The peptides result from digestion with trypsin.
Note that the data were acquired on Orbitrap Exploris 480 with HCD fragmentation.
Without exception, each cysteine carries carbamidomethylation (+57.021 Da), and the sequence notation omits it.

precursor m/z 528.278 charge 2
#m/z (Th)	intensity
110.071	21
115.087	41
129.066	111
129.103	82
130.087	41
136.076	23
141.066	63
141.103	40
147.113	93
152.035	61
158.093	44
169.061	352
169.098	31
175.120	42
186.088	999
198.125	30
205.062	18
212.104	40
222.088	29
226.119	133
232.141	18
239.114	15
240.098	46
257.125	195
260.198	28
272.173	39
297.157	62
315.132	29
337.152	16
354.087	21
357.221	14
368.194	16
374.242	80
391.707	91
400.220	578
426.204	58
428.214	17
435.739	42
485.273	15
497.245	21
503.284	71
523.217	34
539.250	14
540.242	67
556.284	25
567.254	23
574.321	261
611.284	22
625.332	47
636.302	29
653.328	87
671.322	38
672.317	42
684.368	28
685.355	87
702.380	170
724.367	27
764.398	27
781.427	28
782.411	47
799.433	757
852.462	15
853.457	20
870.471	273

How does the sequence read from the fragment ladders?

Given a precursor m/z of 528.278 and a charge of 2+, the neutral mass equals 1054.541 Da.

Stepping through the y ions from the C-terminus, beginning from water plus a proton (19.018):
y1 147.113: +128.095 = K
y2 260.198: +113.085 = L/I
y3 374.242: +114.044 = N
y4 503.284: +129.042 = E
y5 574.321: +71.037 = A
y6 702.380: +128.059 = Q
y7 799.433: +97.053 = P
y8 870.471: +71.038 = A
Intact peptide (MH+) less the final y ion: 185.08 = possibly A + N, or G + Q

b ions, from the N-terminus, starting at a proton (1.007):
b2 186.088: +185.081 = possibly A + N, or G + Q
b3 257.125: +71.037 = A

Result: [185.081 Da]APQAENLK, incomplete where a mass is shown. L is written for L/I.

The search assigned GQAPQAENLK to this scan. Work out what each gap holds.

GQ accounts for the 185.081 gap (calc. 185.080).
The whole peptide comes to 1054.541 Da, against 1054.541 measured.

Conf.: almost certain
Fragment annotation: b2 (186.088); y7 (799.433); y7++ (400.220); b2-NH3 (169.061); y8 (870.471); y5 (574.321); b3 (257.125); y6 (702.380); internal PQ (226.119); y1 (147.113); y7-NH3++ (391.707); internal PQAENL (653.328); y6-NH3 (685.355); y1-H2O (129.103); y3 (374.242); y4 (503.284); internal PQAEN (540.242); internal QAP (297.157); y7-NH3 (782.411); b3-NH3 (240.098); a2 (158.093); y8++ (435.739); y1-NH3 (130.087); internal AP-CO (141.103); internal AP (169.098); internal PQ-CO (198.125); internal AEN (315.132); y2 (260.198); y7-H2O (781.427); y6-H2O (684.368); internal AENL (428.214); internal APQA (368.194); b4-NH3 (337.152); y4-H2O (485.273); y8-H2O (852.462); b3-H2O (239.114)